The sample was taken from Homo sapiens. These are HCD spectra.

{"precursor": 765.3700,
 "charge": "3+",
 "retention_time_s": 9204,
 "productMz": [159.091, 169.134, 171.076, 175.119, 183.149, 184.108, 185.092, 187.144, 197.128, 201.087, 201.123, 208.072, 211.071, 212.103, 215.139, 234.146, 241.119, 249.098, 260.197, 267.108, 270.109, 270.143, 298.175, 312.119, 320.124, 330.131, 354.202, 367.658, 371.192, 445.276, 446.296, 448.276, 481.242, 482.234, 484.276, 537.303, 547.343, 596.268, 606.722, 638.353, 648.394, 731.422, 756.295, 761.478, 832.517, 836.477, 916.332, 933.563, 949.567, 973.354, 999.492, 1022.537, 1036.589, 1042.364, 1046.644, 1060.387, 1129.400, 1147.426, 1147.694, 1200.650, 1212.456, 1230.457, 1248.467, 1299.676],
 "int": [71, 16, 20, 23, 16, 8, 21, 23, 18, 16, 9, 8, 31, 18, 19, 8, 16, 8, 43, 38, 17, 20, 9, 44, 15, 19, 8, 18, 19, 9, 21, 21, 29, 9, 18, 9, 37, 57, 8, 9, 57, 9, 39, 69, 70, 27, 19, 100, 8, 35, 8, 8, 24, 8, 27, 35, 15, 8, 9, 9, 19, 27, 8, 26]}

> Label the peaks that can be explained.
y4-17^2 at 215.139, b2-18 at 249.098, y2 at 260.197, b2 at 267.108, y4 at 446.296, b4 at 481.242, y5 at 547.343, b5 at 596.268, y6 at 648.394, b6 at 756.295, y7 at 761.478, y8 at 832.517, b7 at 916.332, y9 at 933.563, b8 at 973.354, b9-18 at 1042.364, y10 at 1046.644, b9 at 1060.387, b10-18 at 1129.400, b10 at 1147.426, y11 at 1147.694, b11-18 at 1230.457, b11 at 1248.467

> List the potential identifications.
HETLDC(cam)C(cam)GSSTLTALTTSVLK - 99%

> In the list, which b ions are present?
b2, b4, b5, b6, b7, b8, b9, b10 and b11.

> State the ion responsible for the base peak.
m/z 933.563 represents y9, namely the last 9 residues (TALTTSVLK), charge 1+.